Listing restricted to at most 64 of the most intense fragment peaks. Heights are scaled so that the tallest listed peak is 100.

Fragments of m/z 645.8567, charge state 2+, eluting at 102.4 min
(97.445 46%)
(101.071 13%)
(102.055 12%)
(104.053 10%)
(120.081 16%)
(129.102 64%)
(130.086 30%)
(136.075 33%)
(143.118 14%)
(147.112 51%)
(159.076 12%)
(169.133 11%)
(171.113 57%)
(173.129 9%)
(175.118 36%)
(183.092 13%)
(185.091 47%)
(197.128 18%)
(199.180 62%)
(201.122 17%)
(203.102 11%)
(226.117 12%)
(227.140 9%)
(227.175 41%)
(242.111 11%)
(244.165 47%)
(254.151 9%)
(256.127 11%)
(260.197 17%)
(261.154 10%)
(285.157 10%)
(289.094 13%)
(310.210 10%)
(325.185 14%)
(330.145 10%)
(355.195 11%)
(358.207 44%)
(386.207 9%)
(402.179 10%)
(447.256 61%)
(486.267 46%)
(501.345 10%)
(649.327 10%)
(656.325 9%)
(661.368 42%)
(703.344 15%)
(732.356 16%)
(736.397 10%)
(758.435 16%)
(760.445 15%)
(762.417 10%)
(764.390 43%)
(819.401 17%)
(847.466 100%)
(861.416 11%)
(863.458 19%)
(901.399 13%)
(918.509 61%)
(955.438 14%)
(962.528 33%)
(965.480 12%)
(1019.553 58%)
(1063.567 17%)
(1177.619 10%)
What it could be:
#1 LGTTASVC[Carbamidomethyl]QLLK (99%)
Mods: carbamidomethylation on C8
Molecular formula: C55H99N15O18S
Calculated mass: 1289.7013 Da
Mass error: -1.9 ppm
Share of listed intensity explained: 41%
Bond coverage: 10 of 11
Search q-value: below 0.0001
Organism: Mus musculus
Observed mass: 1289.699 Da
Interpreted peaks:
(97.445 46%) <?>
(101.071 13%) <immonium Q>
(102.055 12%) <?>
(104.053 10%) <?>
(120.081 16%) <?>
(129.102 64%) <y1-H2O>
(130.086 30%) <y1-NH3>
(136.075 33%) <?>
(143.118 14%) <a2>
(147.112 51%) <y1>
(159.076 12%) <?>
(169.133 11%) <?>
(171.113 57%) <b2>
(173.129 9%) <?>
(175.118 36%) <?>
(183.092 13%) <?>
(185.091 47%) <?>
(197.128 18%) <?>
(199.180 62%) <?>
(201.122 17%) <?>
(203.102 11%) <?>
(226.117 12%) <?>
(227.140 9%) <?>
(227.175 41%) <?>
(242.111 11%) <?>
(244.165 47%) <a3>
(254.151 9%) <b3-H2O>
(256.127 11%) <?>
(260.197 17%) <y2>
(261.154 10%) <?>
(285.157 10%) <?>
(289.094 13%) <?>
(310.210 10%) <?>
(325.185 14%) <?>
(330.145 10%) <?>
(355.195 11%) <b4-H2O>
(358.207 44%) <?>
(386.207 9%) <?>
(402.179 10%) <internal-C[Carbamidomethyl]QL>
(447.256 61%) <?>
(486.267 46%) <?>
(501.345 10%) <y4>
(649.327 10%) <?>
(656.325 9%) <?>
(661.368 42%) <y5>
(703.344 15%) <?>
(732.356 16%) <?>
(736.397 10%) <?>
(758.435 16%) <?>
(760.445 15%) <y6>
(762.417 10%) <?>
(764.390 43%) <?>
(819.401 17%) <?>
(847.466 100%) <y7>
(861.416 11%) <?>
(863.458 19%) <?>
(901.399 13%) <b9-NH3>
(918.509 61%) <y8>
(955.438 14%) <?>
(962.528 33%) <?>
(965.480 12%) <?>
(1019.553 58%) <y9>
(1063.567 17%) <?>
(1177.619 10%) <y11>

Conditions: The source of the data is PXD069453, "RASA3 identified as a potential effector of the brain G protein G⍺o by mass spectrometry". Sample origin: Mus musculus. Proteolysis was carried out with trypsin. Fragmentation: HCD; instrument: Q Exactive Plus.